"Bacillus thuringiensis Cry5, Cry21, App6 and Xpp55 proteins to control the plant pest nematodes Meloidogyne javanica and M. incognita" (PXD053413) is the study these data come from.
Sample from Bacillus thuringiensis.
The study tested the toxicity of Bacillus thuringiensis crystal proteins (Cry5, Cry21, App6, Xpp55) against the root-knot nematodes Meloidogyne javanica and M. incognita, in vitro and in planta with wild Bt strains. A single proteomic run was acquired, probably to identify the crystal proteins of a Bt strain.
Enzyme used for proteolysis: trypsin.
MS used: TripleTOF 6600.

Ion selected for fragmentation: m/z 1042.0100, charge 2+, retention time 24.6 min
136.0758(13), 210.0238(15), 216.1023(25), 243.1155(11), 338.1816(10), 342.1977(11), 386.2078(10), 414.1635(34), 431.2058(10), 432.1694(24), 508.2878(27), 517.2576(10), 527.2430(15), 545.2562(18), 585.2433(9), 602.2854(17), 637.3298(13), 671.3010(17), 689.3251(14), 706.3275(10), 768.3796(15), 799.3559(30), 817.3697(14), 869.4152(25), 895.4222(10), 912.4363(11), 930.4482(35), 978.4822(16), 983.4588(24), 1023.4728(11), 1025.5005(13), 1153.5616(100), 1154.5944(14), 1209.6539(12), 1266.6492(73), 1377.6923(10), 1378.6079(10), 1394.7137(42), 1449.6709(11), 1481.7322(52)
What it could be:
1. NTDTLGSQILGNTMEGLYR (99%)
Formula: C87H143N25O32S
Precursor mass error: +0.1 ppm
Intensity explained: 77%
Cleavages seen: 12 of 18
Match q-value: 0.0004
Residues whose order the peaks leave open: N1-T4, L10-G11, G16-L17, Y18-R19
Labelled peaks: 136.0758 is Y immonium, 338.1816 is y2, 414.1635 is b4-H2O, 432.1694 is b4, 508.2878 is y4, 517.2576 is a5, 527.2430 is b5-H2O, 545.2562 is b5, 585.2433 is b6-NH3, 602.2854 is b6, 637.3298 is y5, 671.3010 is b7-H2O, 768.3796 is y6, 799.3559 is b8-H2O, 817.3697 is b8, 869.4152 is y7, 912.4363 is b9-H2O, 930.4482 is b9, 983.4588 is y8, 1023.4728 is y9-NH3, 1153.5616 is y10, 1266.6492 is y11, 1377.6923 is y12-NH3, 1394.7137 is y12, 1481.7322 is y13